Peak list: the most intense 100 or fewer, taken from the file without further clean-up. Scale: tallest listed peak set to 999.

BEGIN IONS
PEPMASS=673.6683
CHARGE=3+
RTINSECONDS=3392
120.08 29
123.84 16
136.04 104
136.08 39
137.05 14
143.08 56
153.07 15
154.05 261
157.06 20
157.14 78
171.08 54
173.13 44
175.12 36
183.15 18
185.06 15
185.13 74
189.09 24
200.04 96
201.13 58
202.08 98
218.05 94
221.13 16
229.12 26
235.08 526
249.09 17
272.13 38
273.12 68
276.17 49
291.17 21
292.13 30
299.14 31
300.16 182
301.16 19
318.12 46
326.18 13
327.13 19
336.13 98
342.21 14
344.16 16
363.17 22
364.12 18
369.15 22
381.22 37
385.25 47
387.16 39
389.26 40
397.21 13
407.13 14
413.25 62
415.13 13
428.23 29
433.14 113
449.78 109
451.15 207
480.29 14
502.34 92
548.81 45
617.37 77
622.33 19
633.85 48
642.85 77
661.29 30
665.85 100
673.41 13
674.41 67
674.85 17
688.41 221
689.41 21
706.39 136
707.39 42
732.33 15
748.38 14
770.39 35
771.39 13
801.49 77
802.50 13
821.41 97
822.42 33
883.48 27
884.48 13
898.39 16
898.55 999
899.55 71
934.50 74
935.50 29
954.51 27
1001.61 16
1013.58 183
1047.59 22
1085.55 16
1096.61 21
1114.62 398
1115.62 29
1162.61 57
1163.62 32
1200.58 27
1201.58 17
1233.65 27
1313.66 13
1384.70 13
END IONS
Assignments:
- immonium Y, 136.08
- b2-17, 185.06
- b2, 202.08
- b3, 273.12
- y3, 291.17
- b4-17, 327.13
- b4, 344.16
- y4, 428.23
- y14-17^2, 748.38
- y7, 770.39
- y7 iso1, 771.39
- y8, 883.48
- y8 iso1, 884.48
- y9, 954.51
- y10, 1085.55
- y11, 1200.58
- y11 iso1, 1201.58
- y12, 1313.66
- y13, 1384.70
First choice: SNAAYQALDMAINDIHSGK
Est. probability: 90%
Elemental formula: C85H135N25O30S; Error: +15.0 ppm; Matched intensity: 8%; Cleavages seen: 12 of 18; Precursor neutral mass: 2017.983 Da
Another precursor seems to contribute: IADLIDPEVFSK (2+, m/z 673.87): b2 185.13, b3 300.16, y3 381.22, b4 413.25, y4 480.29, y6 706.39, y7 821.41, y8 934.50, y9 1047.59, y10 1162.61, y11 1233.65

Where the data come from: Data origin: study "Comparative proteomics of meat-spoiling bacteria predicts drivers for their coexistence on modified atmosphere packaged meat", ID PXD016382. Sample conditions: material: bacterial cells; medium: meat simulation medium; time: exponential growth phase. The sample was digested using trypsin. Tandem mass spectra were obtained on Q Exactive HF-X by means of HCD fragmentation.